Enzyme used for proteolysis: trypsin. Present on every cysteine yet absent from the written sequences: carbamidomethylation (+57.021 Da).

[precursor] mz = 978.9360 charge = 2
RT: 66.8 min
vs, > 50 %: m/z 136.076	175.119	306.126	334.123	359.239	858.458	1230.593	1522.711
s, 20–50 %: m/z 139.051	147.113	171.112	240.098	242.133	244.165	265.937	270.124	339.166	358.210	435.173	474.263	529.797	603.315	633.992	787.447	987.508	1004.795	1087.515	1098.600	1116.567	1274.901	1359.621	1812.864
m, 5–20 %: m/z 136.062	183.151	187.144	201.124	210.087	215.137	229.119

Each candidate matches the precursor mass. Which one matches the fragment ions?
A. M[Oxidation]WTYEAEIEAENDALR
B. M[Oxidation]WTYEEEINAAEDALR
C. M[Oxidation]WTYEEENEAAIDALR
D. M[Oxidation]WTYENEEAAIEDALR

D fits best. b and y ions with a match: 8 for A, 9 for B, 9 for C and 12 for D.

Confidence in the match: secure
Ions assigned:
* 1230.593 = y(11)
* 136.076 = Y immonium
* 1522.711 = y(13)
* 359.239 = y(3)
* 334.123 = b(2)
* 175.119 = y(1)
* 306.126 = a(2)
* 858.458 = y(8)
* 1359.621 = y(12)
* 1116.567 = y(10)
* 435.173 = b(3)
* 987.508 = y(9)
* 270.124 = b(2)-CH4SO
* 603.315 = y(5)
* 474.263 = y(4)